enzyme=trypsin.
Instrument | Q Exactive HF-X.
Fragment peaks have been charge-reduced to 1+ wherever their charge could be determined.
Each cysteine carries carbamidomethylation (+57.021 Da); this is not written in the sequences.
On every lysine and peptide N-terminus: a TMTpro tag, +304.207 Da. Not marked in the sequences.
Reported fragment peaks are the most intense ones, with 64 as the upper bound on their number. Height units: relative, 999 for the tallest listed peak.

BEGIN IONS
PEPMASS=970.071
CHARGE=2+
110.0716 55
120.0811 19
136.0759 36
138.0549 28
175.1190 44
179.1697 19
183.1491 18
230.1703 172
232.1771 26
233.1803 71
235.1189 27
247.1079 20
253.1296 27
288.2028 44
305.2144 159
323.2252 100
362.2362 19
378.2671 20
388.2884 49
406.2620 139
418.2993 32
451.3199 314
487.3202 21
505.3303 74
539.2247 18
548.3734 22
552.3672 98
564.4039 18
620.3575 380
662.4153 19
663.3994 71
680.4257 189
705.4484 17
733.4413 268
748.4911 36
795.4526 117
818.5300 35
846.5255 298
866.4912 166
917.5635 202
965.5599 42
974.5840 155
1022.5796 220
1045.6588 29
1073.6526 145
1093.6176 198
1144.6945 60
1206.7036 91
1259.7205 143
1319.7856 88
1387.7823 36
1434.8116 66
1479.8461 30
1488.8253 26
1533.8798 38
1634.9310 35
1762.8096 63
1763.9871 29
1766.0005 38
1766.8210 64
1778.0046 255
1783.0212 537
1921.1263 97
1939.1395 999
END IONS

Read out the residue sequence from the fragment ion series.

Charge 2+ and m/z 970.071 put the neutral mass of the precursor at 1938.127 Da.

The y-ion series, read from the C-terminus, with a start of 19.018 (water plus a proton):
y1 451.3199: +432.3021 = K(+304.21)
y2 552.3672: +101.0473 = T
y3 680.4257: +128.0585 = Q
y4 795.4526: +115.0269 = D
y5 866.4912: +71.0386 = A
y6 965.5599: +99.0687 = V
y7 1022.5796: +57.0197 = G
y8 1093.6176: +71.0380 = A
y9 1206.7036: +113.0860 = L/I
y10 1319.7856: +113.0820 = L/I
y11 1434.8116: +115.0260 = D
y12 1533.8798: +99.0682 = V
From the end of the y ladder to the whole peptide (MH+): 405.25 = T with the terminal +304.21

Reading from the N-terminal end, the b series starts at a proton (1.007):
b1 406.2620: +405.2547 = T with the terminal +304.21
b2 505.3303: +99.0683 = V
b3 620.3575: +115.0272 = D
b4 733.4413: +113.0838 = L/I
b5 846.5255: +113.0842 = L/I
b6 917.5635: +71.0380 = A
b7 974.5840: +57.0205 = G
b8 1073.6526: +99.0686 = V
b9 1144.6945: +71.0419 = A
b10 1259.7205: +115.0260 = D
b11 1387.7823: +128.0618 = Q
b12 1488.8253: +101.0430 = T
Beyond the last b ion, up to the whole peptide (MH+, less water): 432.30 = K(+304.21)

For the matched peptide, TVDLLAGVADQTK, the calculated mass is 1938.128 Da. These steps cannot tell L from I.

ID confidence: 99%
Peak assignments: 1939.1395: precursor; 620.3575: b3; 451.3199: y1; 846.5255: b5; 733.4413: b4; 1022.5796: y7; 917.5635: b6; 1093.6176: y8; 680.4257: y3; 866.4912: y5; 305.2144: intact tag; 974.5840: b7; 1073.6526: b8; 1259.7205: b10; 406.2620: b1; 795.4526: y4; 552.3672: y2; 1206.7036: y9; 1319.7856: y10; 505.3303: b2; 663.3994: y3-NH3; 1434.8116: y11; 1144.6945: b9; 965.5599: y6; 1533.8798: y12; 1387.7823: b11; 818.5300: a5; 1045.6588: a8; 1488.8253: b12; 487.3202: b2-H2O; 378.2671: a1; 662.4153: y3-H2O; 705.4484: a4